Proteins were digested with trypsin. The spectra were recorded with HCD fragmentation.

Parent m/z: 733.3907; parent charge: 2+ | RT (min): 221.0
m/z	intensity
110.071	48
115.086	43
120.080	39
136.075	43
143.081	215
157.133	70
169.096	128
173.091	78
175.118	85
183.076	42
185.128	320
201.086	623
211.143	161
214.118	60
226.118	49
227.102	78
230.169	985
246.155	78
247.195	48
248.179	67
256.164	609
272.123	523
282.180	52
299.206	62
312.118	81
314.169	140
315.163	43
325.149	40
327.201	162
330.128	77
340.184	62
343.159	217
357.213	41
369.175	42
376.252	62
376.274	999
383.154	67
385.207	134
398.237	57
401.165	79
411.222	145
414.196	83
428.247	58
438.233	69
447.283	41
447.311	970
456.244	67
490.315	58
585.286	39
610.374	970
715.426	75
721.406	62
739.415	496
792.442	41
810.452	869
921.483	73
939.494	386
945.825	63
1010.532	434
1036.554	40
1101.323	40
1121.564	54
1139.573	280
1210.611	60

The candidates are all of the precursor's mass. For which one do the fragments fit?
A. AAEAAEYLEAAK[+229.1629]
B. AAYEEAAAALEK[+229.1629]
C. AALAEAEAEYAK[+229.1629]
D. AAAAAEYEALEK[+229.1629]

C = AALAEAEAEYAK[+229.1629]. b and y ions matched to peaks: 6 for A, 2 for B, 13 for C and 3 for D.

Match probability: 99%
Fragment ions: [(376.274, "y1"), (447.311, "y2"), (610.374, "y3"), (739.415, "y4"), (810.452, "y5"), (939.494, "y6"), (1010.532, "y7"), (1139.573, "y8"), (1210.611, "y9"), (143.081, "b2"), (256.164, "b3"), (327.201, "b4"), (456.244, "b5"), (721.406, "y4-H2O"), (792.442, "y5-H2O"), (921.483, "y6-H2O"), (1121.564, "y8-H2O"), (438.233, "b5-H2O"), (115.086, "a2"), (299.206, "a4"), (428.247, "a5"), (157.133, "internal AL-CO"), (173.091, "internal AE-CO"), (183.076, "internal AE-H2O"), (185.128, "internal AL"), (201.086, "internal AE"), (272.123, "internal AEA"), (312.118, "internal EAE-H2O"), (314.169, "internal LAE"), (330.128, "internal EAE"), (385.207, "internal ALAE"), (401.165, "internal AEAE"), (136.075, "immonium Y"), (230.169, "tag ion")]